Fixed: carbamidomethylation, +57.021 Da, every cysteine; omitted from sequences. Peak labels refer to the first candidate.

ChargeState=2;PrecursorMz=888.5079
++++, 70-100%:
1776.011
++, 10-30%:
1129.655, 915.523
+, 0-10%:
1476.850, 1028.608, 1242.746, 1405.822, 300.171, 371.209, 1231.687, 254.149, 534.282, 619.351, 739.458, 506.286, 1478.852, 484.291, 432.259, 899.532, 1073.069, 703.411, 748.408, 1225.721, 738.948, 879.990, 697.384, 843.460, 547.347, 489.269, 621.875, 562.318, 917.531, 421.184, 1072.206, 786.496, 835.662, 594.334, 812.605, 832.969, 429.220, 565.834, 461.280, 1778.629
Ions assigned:
1776.01: prec
1129.66: y9
915.52: y7
1476.85: y12
1028.61: y8
1242.75: y10
1405.82: y11
300.17: b2
371.21: b3
1231.69: b10
506.29: y8-NH3²⁺
432.26: y3
703.41: y11²⁺
748.41: b6
1225.72: y10-NH3
879.99: prec-NH3²⁺
621.88: y10²⁺
786.50: y6
Ranking:
- LWAYLTIEQLLEKR (confidence 99%)
Formula: C84H134N20O22
Monoisotopic mass: 1774.9982 Da
Precursor error: +1.7 ppm
Share of listed intensity explained: 81%
Cleavages seen: 9 of 13
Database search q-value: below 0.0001

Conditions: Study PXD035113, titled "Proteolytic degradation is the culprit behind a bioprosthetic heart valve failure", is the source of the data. The sample under study is from Homo sapiens. The enzyme used for digestion was trypsin. Note that the instrument was maXis.